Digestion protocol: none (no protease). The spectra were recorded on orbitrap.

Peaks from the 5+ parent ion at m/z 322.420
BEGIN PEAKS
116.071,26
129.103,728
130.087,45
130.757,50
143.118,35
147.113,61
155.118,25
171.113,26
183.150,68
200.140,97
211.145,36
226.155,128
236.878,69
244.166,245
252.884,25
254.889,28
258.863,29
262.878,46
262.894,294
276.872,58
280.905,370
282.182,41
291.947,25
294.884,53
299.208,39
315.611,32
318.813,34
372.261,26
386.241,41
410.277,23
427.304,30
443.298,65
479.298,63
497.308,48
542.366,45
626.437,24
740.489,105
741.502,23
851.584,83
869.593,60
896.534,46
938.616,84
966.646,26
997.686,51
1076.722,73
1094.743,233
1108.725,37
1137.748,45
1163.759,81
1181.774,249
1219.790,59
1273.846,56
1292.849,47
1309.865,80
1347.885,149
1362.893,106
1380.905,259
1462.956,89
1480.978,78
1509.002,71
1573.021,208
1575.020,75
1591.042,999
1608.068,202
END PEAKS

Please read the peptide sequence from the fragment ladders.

The 5+ precursor ion, m/z 322.420, has neutral mass 1607.064 Da.

y series, read from the C-terminus, beginning at water plus a proton (19.018):
y1 147.113: +128.095 = K
y2 244.166: +97.053 = P
y3 372.261: +128.095 = K
y4 443.298: +71.037 = A
y5 542.366: +99.068 = V
y7 741.502: +199.136 = maybe A + K; order not shown
y8 869.593: +128.091 = K
y9 997.686: +128.093 = K
y10 1094.743: +97.057 = P
y11 1181.774: +87.031 = S
y12 1309.865: +128.091 = K
y13 1380.905: +71.040 = A
Delta (MH+ - last y): 227.17 = maybe K + V; order not shown

b series, read from the N-terminus, starting from a proton (1.007):
b? 299.208: +298.201 = a stretch that the mass alone does not identify
b? 427.304: +128.096 = K
b? 938.616: +511.312 = a stretch that the mass alone does not identify

b 938.616 plus y 741.502 differs from the neutral mass plus two protons by 71.04 = A
b 938.616 plus y 542.366 differs from the neutral mass plus two protons by 128.10 = K

Putting the steps together: <gap 227.17>AKSPKKAKVAKPK. This is not a full sequence.

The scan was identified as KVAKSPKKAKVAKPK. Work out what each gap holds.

227.17 = KV (calculated 227.163)
The peptide's calculated mass is 1607.061 Da.

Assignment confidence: high
Annotation: [(147.113, "y1"), (244.166, "y2"), (372.261, "y3"), (443.298, "y4"), (542.366, "y5"), (741.502, "y7"), (869.593, "y8"), (997.686, "y9"), (1094.743, "y10"), (1181.774, "y11"), (1309.865, "y12"), (1380.905, "y13"), (740.489, "y14 2+"), (299.208, "b3"), (427.304, "b4"), (938.616, "b9"), (129.103, "y1-H2O"), (130.087, "y1-NH3"), (226.155, "y2-H2O"), (1163.759, "y11-H2O"), (1292.849, "y12-NH3"), (1362.893, "y13-H2O"), (1462.956, "y14-NH3"), (211.145, "b2-NH3"), (282.182, "b3-NH3"), (410.277, "b4-NH3"), (497.308, "b5-NH3"), (1219.790, "b12-NH3"), (1347.885, "b13-NH3"), (1608.068, "precursor"), (386.241, "internal-VAKS")]